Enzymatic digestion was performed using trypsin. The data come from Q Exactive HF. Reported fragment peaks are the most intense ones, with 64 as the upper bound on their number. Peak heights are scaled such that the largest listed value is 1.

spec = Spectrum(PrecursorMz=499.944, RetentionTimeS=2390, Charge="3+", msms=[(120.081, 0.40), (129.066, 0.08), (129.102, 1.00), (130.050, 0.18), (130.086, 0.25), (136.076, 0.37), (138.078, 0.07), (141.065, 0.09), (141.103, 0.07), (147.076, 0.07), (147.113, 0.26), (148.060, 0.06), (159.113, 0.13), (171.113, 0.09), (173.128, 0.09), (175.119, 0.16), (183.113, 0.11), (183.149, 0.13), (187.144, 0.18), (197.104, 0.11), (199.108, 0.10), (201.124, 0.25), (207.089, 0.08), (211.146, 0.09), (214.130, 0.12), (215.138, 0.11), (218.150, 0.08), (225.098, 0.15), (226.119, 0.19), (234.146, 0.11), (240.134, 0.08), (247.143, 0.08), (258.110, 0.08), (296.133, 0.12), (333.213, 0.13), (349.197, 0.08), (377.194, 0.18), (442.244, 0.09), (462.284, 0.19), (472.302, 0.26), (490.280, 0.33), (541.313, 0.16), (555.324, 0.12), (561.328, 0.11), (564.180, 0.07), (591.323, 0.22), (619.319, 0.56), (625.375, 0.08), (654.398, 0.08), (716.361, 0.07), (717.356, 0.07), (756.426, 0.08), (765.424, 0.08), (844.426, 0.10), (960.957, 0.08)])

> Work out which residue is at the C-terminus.
K, that is, lysine.

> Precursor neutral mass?
1496.810 Da, which is the difference m/z − 1.00728 multiplied by 3.

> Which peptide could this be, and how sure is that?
{"GRYIEPQLAHSVK": "confident"}

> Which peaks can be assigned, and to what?
y(1) (147.11), y(3) (333.21), y(5) (541.31), y(6) (654.40), y(10)^2+ (561.33), b(2) (214.13), b(3) (377.19), b(4) (490.28), b(5) (619.32), b(6) (716.36), b(7) (844.43), y(1)-18 (129.10), y(1)-17 (130.09), y(7)-17 (765.42), b(2)-17 (197.10), a(3) (349.20), a(4) (462.28), a(5) (591.32), int. AHS (296.13), immonium Y (136.08)

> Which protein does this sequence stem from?
Laccase abr2 (abr2, E9RBR0, Aspergillus fumigatus), residues 310 to 322 (not unique: other genes encoding it, 2).

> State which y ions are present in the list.
y1, y3, y5, y6 and y10.

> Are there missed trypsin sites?
Count: 1. Location: after R2.

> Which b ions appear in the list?
b2, b3, b4, b5, b6 and b7.